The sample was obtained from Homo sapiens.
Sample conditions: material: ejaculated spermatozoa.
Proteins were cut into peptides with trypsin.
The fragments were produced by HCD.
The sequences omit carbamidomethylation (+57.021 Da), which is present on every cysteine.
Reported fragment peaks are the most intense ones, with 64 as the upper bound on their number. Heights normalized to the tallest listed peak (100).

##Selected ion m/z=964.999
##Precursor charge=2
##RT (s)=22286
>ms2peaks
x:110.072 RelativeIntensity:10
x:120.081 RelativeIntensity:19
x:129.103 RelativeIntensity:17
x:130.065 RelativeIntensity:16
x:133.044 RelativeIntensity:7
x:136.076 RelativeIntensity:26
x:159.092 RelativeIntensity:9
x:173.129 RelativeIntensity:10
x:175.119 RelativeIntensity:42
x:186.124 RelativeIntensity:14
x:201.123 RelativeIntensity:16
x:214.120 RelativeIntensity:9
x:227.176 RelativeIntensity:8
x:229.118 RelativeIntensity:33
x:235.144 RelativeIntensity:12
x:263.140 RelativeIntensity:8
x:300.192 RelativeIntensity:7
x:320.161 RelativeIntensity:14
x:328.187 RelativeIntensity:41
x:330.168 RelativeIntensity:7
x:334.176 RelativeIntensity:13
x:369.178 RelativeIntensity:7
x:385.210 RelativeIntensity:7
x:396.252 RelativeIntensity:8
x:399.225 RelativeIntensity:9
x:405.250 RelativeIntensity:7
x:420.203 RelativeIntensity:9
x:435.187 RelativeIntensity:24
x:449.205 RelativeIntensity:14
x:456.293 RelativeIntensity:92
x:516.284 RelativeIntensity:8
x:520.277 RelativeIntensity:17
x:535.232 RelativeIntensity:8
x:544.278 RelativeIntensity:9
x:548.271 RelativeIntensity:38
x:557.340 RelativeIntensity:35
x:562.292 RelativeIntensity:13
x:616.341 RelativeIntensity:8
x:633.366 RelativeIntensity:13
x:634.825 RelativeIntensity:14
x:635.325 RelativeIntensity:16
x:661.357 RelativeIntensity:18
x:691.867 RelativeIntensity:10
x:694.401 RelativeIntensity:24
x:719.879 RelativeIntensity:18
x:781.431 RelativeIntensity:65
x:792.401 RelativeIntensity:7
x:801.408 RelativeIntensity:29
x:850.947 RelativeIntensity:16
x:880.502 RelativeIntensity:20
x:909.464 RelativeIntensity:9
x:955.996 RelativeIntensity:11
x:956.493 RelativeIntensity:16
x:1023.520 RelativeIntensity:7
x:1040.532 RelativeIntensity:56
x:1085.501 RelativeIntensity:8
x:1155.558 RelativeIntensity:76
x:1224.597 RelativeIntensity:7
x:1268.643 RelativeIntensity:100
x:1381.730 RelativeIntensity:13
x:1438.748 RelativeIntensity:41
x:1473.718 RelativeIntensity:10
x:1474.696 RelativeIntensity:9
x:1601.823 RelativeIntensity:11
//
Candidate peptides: {"LDVYGILDCVSHTPALR": "99%"}
Mods: only the fixed ones
Elemental formula: C85H137N23O26S
Calculated mass: 1927.9826 Da
Matched intensity: 81%
Cleavages seen: 13 of 16
Precursor neutral mass: 1927.983 Da
Residues the ladder does not order: L1-D2, P14-L16
Matched peaks: 110.072: imm H, 133.044: imm C(cam), 136.076: imm Y, 175.119: y1, 201.123: a2, 227.176: internal IL, 229.118: b2, 235.144: internal VY-CO, 263.140: internal VY, 300.192: a3, 320.161: internal VYG, 328.187: b3, 334.176: internal YGI, 399.225: internal GILD, 435.187: internal DVYG, 456.293: y4, 520.277: a5, 548.271: b5, 557.340: y5, 633.366: a6, 634.825: y11++, 635.325: y11++ isotope, 661.357: b6, 694.401: y6, 719.879: y13++, 781.431: y7, 792.401: y14-H2O++, 801.408: y14++, 850.947: y15++, 880.502: y8, 955.996: p-H2O++, 956.493: p-NH3++, 1040.532: y9, 1155.558: y10, 1268.643: y11, 1381.730: y12, 1438.748: y13, 1473.718: b13, 1601.823: y14